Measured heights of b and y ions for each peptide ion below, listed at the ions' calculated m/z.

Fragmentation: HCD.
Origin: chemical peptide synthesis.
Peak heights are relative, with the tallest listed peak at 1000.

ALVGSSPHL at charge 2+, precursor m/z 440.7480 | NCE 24
185.128/610 (b(2))
269.161/40 (y(2))
284.197/80 (b(3))
341.218/20 (b(4))
348.687/200 (y(7) 2+)
366.214/150 (y(3))
405.229/30 (y(8) 2+)
453.246/40 (y(4))
540.278/120 (y(5))
597.299/900 (y(6))
696.367/1000 (y(7))

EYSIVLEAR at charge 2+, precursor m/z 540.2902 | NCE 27
175.119/30 (y(1))
246.156/160 (y(2))
293.113/120 (b(2))
294.179/20 (y(5) 2+)
350.721/20 (y(6) 2+)
375.199/220 (y(3))
380.145/70 (b(3))
488.283/690 (y(4))
493.229/20 (b(4))
587.351/1000 (y(5))
592.298/10 (b(5))
700.435/170 (y(6))
787.467/530 (y(7))

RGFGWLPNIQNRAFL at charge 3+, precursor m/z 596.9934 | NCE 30
132.102/160 (y(1))
279.170/100 (y(2))
302.653/100 (b(5) 2+)
359.195/30 (b(6) 2+)
361.198/20 (b(3))
407.722/20 (b(7) 2+)
418.220/90 (b(4))
431.251/20 (y(7) 2+)
464.743/10 (b(8) 2+)
506.309/40 (y(4))
521.285/30 (b(9) 2+)
536.799/520 (y(9) 2+)
585.314/10 (b(10) 2+)
593.341/20 (y(10) 2+)
604.299/690 (b(5))
620.352/270 (y(5))
717.383/1000 (b(6))
720.386/120 (b(12) 2+)
748.410/450 (y(6))
755.905/160 (b(13) 2+)
829.439/150 (b(14) 2+)
861.494/220 (y(7))
928.479/230 (b(8))
975.537/160 (y(8))
1041.563/30 (b(9))
1072.590/320 (y(9))

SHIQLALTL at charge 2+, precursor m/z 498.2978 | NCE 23
132.102/330 (y(1))
225.098/60 (b(2))
233.150/840 (y(2))
325.685/100 (b(6) 2+)
338.182/50 (b(3))
346.234/60 (y(3))
382.227/130 (b(7) 2+)
432.751/390 (b(8) 2+)
466.241/50 (b(4))
579.325/160 (b(5))
650.362/630 (b(6))
763.446/1000 (b(7))
864.494/330 (b(8))

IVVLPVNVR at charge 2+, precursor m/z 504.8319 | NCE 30
175.119/20 (y(1))
213.160/700 (b(2))
292.679/190 (y(5) 2+)
312.228/370 (b(3))
349.221/40 (y(6) 2+)
425.312/20 (b(4))
487.299/20 (y(4))
584.352/970 (y(5))
697.436/350 (y(6))
796.504/1000 (y(7))
895.572/60 (y(8))